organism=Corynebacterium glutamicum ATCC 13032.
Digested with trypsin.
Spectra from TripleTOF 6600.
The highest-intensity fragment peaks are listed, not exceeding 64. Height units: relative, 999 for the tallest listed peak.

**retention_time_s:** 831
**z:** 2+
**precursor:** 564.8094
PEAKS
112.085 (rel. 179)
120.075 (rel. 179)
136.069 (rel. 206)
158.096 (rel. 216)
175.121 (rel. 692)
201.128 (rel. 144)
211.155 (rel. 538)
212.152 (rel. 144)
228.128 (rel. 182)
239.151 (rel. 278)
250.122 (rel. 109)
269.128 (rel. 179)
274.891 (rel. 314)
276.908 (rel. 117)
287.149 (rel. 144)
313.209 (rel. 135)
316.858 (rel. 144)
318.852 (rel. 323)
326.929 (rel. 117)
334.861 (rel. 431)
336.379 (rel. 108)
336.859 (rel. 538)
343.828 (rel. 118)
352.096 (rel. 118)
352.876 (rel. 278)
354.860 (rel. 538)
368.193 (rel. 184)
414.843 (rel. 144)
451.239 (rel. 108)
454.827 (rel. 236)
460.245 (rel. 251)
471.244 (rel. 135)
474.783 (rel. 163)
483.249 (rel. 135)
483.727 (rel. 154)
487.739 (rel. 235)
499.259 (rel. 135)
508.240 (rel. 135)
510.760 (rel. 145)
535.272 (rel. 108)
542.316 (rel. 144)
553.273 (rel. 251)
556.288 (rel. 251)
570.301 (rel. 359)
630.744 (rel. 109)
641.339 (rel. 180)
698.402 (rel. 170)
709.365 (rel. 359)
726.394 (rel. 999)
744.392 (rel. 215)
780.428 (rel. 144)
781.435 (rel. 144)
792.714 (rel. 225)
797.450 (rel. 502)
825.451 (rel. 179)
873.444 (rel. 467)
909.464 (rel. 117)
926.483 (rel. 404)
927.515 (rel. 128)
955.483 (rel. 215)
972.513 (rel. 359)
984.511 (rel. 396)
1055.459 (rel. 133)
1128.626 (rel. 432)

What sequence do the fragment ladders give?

The precursor at m/z 564.8094 with charge 2+ has a neutral mass of 1127.604 Da.

Starting from water plus a proton (19.018), the y series reads from the C-terminus:
y1 175.121: +156.103 = R
y? 460.245: +285.124 = a gap that fits E + R (order open)
y? 744.392: +284.147 = a gap that fits F + H, or Q + R (order open)
y? 873.444: +129.052 = E
y? 972.513: +99.069 = V
Subtracting the last y ion from MH+: 156.10 = R

For the b series, read from the N-terminus and start from a proton (1.007):
b? 499.259: +498.252 = residues left unassigned
b? 570.301: +71.042 = A
b? 726.394: +156.093 = a gap that fits R, or G + V (order open)
b? 825.451: +99.057 = V
End of the b ladder to MH+ - H2O: 285.15 = a gap that fits E + R, or V + W (order open)

From b 499.259, y 744.392 and the neutral mass: 114.03 = N
From b 570.301, y 460.245 and the neutral mass: 99.07 = V
From b 726.394, y 460.245 and the neutral mass: 57.02 = G
From b 825.451, y 175.121 and the neutral mass: 129.05 = E

Spectrum assigned to RVENAVGVER (calc. 1127.605 Da).

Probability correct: 0.99
Matched peaks: y1 (175.121), b2-NH3 (239.151), b3-NH3 (368.193), y4 (460.245), b4 (499.259), b5-NH3 (553.273), prec-NH3^2 (556.288), b5 (570.301), b7-NH3 (709.365), b7 (726.394), y7 (744.392), b8 (825.451), y8 (873.444), y9-NH3 (955.483), y9 (972.513)